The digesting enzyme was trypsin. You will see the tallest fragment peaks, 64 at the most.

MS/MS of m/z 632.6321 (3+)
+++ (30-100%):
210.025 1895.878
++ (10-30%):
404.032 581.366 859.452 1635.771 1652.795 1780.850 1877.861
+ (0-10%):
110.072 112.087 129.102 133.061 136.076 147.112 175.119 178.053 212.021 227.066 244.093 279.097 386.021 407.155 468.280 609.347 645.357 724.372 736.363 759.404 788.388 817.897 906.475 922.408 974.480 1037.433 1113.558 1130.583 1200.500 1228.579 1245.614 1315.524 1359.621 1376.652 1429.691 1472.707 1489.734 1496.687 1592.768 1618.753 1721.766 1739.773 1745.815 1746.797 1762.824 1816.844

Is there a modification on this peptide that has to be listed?
No.

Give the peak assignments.
1895.88 -> precursor+; 581.37 -> y4+; 1780.85 -> y13+; 859.45 -> y6+; 1635.77 -> y12-NH3+; 1652.80 -> y12+; 1315.52 -> b10+; 1037.43 -> b8+; 244.09 -> b2+; 1472.71 -> y11-NH3+; 1359.62 -> y10-NH3+; 175.12 -> y1+; 1489.73 -> y11+; 1130.58 -> y8+; 136.08 -> immonium Y; 1721.77 -> b13+; 1376.65 -> y10+; 407.16 -> b3+; 1113.56 -> y8-NH3+; 1228.58 -> y9-NH3+; 468.28 -> y3+; 227.07 -> b2-NH3+; 736.36 -> y11-H2O++; 110.07 -> immonium H; 112.09 -> immonium R-NH3; 922.41 -> b7+; 279.10 -> int. DY; 817.90 -> y12-H2O++; 1245.61 -> y9+; 974.48 -> y7+; 1200.50 -> b9+

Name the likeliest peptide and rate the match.
DQYLMDRDYDLHRR
Confidence in the match: 99%

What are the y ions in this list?
y1, y3, y4, y6, y7, y8, y9, y10, y11, y12 and y13.

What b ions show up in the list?
b2, b3, b7, b8, b9, b10 and b13.

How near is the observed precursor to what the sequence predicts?
Using the theoretical m/z of 632.6321, one obtains an error of 0.0 ppm.